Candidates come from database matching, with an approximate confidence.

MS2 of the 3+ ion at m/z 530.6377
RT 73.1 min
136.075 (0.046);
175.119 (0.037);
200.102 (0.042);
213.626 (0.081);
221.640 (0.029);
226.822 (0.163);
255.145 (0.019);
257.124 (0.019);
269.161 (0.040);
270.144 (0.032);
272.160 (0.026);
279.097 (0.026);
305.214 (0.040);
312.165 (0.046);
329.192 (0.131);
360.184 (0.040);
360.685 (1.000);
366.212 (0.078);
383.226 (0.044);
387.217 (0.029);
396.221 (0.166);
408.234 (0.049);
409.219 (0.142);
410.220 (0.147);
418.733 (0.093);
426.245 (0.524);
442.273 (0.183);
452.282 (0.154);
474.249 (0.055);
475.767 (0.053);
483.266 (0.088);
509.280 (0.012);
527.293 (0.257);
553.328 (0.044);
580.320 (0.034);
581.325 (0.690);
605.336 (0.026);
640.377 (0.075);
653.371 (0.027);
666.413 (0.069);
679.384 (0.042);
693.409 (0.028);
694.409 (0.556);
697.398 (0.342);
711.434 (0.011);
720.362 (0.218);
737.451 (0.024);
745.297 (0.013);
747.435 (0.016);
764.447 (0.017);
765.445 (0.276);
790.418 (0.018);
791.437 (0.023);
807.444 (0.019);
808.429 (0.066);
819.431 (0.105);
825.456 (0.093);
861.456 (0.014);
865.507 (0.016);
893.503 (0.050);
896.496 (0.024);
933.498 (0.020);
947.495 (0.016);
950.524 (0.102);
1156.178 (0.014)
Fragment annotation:
m/z 175.12: y1 +R
m/z 329.19: y3 +PG
m/z 426.25: y4 +P
m/z 213.63: y4^2
m/z 527.29: y5 +T
m/z 640.38: y6 +L
m/z 697.40: y7 +G
m/z 825.46: y8 +Q
m/z 896.50: y9 +A
m/z 452.28: b1 +[TMTpro]-F
m/z 581.33: b2 +E
m/z 694.41: b3 +L
m/z 765.45: b4 +A
m/z 893.50: b5 +Q
m/z 950.52: b6 +G
m/z 312.17: y3-17
m/z 408.23: y4-18
m/z 409.22: y4-17
m/z 509.28: y5-18
m/z 255.15: y5-18^2
m/z 679.38: y7-18
m/z 807.44: y8-18
m/z 808.43: y8-17
m/z 747.44: b4-18
m/z 933.50: b6-17
m/z 553.33: a2
m/z 666.41: a3
m/z 737.45: a4
m/z 865.51: a5
m/z 200.10: int(AQ)
m/z 257.12: int(AQG)
m/z 272.16: int(GLT)
m/z 305.21: cleaved tag
Top hit: [TMTpro]-FELAQGLTPPGR - almost certain, 99%
Chemical formula: C66[13C]7H117N17[15N]2O20
Bonds covered: 10 of 11
From protein: Uncharacterized protein (Bd1662, Q6MMG9)
Protein's organism: Bdellovibrio bacteriovorus
Neutral mass: 1588.891 Da
Specificity: one end was not made by the enzyme
Residues the ladder does not order: P10-G11

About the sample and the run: Protease for the digest: trypsin. The instrument was Orbitrap Fusion Lumos.